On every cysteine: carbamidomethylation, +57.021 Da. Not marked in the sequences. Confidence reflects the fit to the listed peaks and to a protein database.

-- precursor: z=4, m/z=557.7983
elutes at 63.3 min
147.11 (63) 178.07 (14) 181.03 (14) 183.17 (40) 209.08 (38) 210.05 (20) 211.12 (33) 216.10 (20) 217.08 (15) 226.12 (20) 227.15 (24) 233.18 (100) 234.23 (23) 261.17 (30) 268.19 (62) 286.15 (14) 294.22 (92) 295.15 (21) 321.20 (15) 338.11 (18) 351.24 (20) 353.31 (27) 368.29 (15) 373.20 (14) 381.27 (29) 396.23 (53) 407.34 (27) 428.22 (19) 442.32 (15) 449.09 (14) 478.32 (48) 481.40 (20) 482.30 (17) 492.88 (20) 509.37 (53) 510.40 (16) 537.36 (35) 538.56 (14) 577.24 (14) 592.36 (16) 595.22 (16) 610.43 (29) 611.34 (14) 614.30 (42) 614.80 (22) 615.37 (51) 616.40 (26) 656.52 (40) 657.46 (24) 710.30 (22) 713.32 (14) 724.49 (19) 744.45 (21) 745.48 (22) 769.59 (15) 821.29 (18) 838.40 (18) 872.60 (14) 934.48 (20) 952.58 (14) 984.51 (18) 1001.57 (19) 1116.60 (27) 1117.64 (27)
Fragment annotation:
147.11	y1
233.18	a2
261.17	b2
294.22	y2
373.20	y9^3 or y6^2
407.34	y3
478.32	y4
492.88	b9^2
614.30	b11^2 or y16^3
615.37	y5
616.40	y5 M+1
656.52	b6
744.45	y6
769.59	b7
1001.57	y8
1116.60	y9
Putative peptide: FIKPLGLTNQDEQEHALFK (prob. 99%)
Elemental formula: C102H158N26O30
Precursor mass error: +0.2 ppm
Matched intensity: 37%
Bonds covered: 12 of 18
Neutral mass: 2227.164 Da
Specificity: one end was not made by the enzyme
Order taken from the database: F1-I2, K3-G6, T8-N9, E12-Q13

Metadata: Peptides were generated by digestion with trypsin. MS/MS fragmentation: HCD. MS2 resolution: low (0.5 m/z tolerance).